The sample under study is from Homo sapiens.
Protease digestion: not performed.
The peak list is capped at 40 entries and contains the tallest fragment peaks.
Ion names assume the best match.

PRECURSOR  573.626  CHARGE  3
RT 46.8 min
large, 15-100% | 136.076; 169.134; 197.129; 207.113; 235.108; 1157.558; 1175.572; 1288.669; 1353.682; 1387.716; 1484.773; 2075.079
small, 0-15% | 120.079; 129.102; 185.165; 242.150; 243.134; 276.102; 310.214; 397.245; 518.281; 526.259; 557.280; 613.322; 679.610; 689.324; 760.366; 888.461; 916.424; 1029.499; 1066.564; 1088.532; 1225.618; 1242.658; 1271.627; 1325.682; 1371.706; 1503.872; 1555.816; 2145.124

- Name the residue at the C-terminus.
  L/I, that is, leucine or isoleucine.

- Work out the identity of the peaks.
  [(526.26, "y4"), (689.32, "y5"), (760.37, "y6"), (888.46, "y7"), (1088.53, "y9"), (1175.57, "y10"), (1288.67, "y11"), (1387.72, "y12"), (1484.77, "y13"), (1555.82, "y14"), (235.11, "b2"), (242.15, "y2-H2O"), (243.13, "y2-NH3"), (1157.56, "y10-H2O"), (1271.63, "y11-NH3"), (207.11, "a2"), (169.13, "internal PV-CO"), (197.13, "internal PV"), (310.21, "internal PVI"), (397.25, "internal PVIS"), (136.08, "imm Y")]

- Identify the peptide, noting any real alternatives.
  YAPVISAEKAYHEQL
Conf.: near certain, 99%
Lower-ranked matches: none in contention